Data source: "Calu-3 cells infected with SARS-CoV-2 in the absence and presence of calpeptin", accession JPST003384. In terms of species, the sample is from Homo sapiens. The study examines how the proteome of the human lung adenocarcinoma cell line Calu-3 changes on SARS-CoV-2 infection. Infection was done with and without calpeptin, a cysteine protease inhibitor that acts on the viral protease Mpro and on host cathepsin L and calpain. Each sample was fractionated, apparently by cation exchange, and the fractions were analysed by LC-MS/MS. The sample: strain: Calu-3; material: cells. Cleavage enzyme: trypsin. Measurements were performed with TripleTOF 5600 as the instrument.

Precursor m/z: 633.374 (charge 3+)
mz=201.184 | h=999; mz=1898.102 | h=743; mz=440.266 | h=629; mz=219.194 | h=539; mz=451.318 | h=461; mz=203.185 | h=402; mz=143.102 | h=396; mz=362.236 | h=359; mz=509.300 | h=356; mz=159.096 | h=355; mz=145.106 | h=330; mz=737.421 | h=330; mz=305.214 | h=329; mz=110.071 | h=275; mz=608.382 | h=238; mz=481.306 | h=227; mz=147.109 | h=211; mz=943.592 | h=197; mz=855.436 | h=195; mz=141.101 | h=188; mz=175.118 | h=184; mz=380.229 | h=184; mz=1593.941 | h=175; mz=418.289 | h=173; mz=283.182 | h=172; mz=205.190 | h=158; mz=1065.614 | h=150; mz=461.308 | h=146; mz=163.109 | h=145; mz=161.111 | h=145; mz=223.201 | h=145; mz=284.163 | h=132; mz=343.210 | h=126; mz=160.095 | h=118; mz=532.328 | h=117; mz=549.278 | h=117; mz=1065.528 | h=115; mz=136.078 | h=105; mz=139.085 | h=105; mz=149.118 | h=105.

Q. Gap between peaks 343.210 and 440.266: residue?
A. Observed difference: 97.056. Matching residue: proline (P). Residue mass: 97.053.

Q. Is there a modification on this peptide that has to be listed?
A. Yes, list an iTRAQ 8-plex tag on the N-terminus and an iTRAQ 8-plex tag on K8.

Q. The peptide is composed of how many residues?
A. 12 amino acid residues.

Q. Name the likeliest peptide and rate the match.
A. [+304.2054]-GFVEFAAK[+304.2054]PPAR
Certainty: very high

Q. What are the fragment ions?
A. y(1) = 175.118; whole tag = 305.214; y(3) = 343.210; b(1) = 362.236; y(4) = 440.266; a(2) = 481.306; b(2) = 509.300; b(3) = 608.382; b(4) = 737.421; y(6) = 943.592

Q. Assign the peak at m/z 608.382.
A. m/z 608.382 represents b(3), namely the first 3 residues (GFV), charge 1+.

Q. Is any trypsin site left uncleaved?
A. No site was missed.